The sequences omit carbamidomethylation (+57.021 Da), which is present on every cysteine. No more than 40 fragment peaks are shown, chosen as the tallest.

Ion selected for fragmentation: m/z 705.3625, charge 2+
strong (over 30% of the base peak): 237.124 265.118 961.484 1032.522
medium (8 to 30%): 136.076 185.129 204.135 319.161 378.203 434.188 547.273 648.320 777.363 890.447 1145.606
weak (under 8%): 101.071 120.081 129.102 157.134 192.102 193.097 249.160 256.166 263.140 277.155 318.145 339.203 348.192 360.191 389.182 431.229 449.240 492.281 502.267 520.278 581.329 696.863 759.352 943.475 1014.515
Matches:
1. TYLAALETLDN[Deamidated]GK (very strong, 99%)
Modified residues: deamidation on N11
Chemical formula: C62H100N14O23
Monoisotopic mass: 1408.7086 Da
Precursor mass error: +1.3 ppm
Intensity explained: 96%
Protein: Aldehyde dehydrogenase, mitochondrial (ALDH2, P05091)
Position in protein: 117-129
Measured neutral mass: 1408.710 Da
Stretches of unproven order: T1-Y2, G12-K13
Marked peaks: 204.135 y2 | 319.161 y3 | 434.188 y4 | 547.273 y5 | 648.320 y6 | 777.363 y7 | 389.182 y7++ | 890.447 y8 | 961.484 y9 | 1032.522 y10 | 1145.606 y11 | 265.118 b2 | 378.203 b3 | 449.240 b4 | 520.278 b5 | 129.102 y1-H2O | 759.352 y7-H2O | 943.475 y9-H2O | 1014.515 y10-H2O | 360.191 b3-H2O | 431.229 b4-H2O | 502.267 b5-H2O | 237.124 a2 | 492.281 a5 | 157.134 internal-LA-CO | 185.129 internal-LA | 249.160 internal-YL-CO | 256.166 internal-LAA | 277.155 internal-YL | 348.192 internal-YLA | 136.076 imm(Y)

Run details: Sample origin: Homo sapiens. Experimental condition: method: Q Exactive, LC-MS/MS. The protein sample was treated with trypsin for digestion. Fragmentation type: HCD.